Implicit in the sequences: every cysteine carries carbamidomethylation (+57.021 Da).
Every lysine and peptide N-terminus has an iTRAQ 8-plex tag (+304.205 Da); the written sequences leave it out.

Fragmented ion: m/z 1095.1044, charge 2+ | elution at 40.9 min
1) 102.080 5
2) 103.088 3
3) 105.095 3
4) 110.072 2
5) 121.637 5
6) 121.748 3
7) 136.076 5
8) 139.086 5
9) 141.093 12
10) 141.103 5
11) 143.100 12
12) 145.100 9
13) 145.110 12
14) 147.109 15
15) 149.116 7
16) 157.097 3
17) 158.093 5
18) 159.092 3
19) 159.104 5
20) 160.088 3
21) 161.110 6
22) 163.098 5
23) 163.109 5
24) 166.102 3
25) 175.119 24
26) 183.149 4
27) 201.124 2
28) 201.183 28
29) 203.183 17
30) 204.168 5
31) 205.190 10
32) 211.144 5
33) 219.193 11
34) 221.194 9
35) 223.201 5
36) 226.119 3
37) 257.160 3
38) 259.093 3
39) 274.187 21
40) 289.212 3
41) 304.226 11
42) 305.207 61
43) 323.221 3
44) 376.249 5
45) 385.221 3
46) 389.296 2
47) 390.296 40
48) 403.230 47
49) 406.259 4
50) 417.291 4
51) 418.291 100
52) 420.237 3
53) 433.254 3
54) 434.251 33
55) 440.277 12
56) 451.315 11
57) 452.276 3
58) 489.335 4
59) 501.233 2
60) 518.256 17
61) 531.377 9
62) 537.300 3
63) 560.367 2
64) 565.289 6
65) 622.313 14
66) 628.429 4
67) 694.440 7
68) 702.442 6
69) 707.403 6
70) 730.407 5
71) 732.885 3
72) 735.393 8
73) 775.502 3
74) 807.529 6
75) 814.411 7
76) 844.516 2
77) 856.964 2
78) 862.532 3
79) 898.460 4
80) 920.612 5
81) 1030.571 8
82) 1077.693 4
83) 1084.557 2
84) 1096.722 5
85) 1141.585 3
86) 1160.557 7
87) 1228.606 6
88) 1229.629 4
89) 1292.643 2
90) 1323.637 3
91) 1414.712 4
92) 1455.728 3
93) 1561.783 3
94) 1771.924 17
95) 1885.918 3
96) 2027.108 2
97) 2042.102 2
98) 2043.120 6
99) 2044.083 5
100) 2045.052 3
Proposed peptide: LPLFSVSGPQEVLN(deam)EVR, high
PTMs: deamidation on N14
Precursor error: -4.7 ppm
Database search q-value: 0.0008
From protein: Ribulose bisphosphate carboxylase small subunit (rbcS, B0JVL6)
Residues the ladder does not order: P2-L3, P9-E11, V12-L13
Fragment assignments: 418.291 = b1 | 403.230 = y3 | 390.296 = a1 | 175.119 = y1 | 274.187 = y2 | 1771.924 = y16 | 518.256 = y4 | 1228.606 = y11 | 730.407 = y6 | 158.093 = y1-NH3 | 628.429 = b3 | 1414.712 = y13 | 775.502 = b4 | 385.221 = y3-H2O | 1561.783 = y14 | 1141.585 = y10 | 862.532 = b5 | 257.160 = y2-NH3 | 1084.557 = y9 | 501.233 = y4-NH3 | 844.516 = b5-H2O

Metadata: Biological source: Microcystis aeruginosa. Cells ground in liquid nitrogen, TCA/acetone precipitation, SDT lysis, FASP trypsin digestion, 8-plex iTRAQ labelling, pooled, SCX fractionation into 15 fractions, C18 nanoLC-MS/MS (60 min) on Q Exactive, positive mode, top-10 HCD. Sample details: strain: FACHB-905; material: cells; medium: BG-11 with varied phosphorus; time: 7 days; mixed conditions: phosphorus 5.4 mg/L (2 replicates), 0.054 mg/L (3 replicates), 0 mg/L (3 replicates); fraction: SCX fraction 5. Digestion of the proteins employed trypsin. Tandem mass spectra were obtained on Q Exactive HF by means of HCD fragmentation.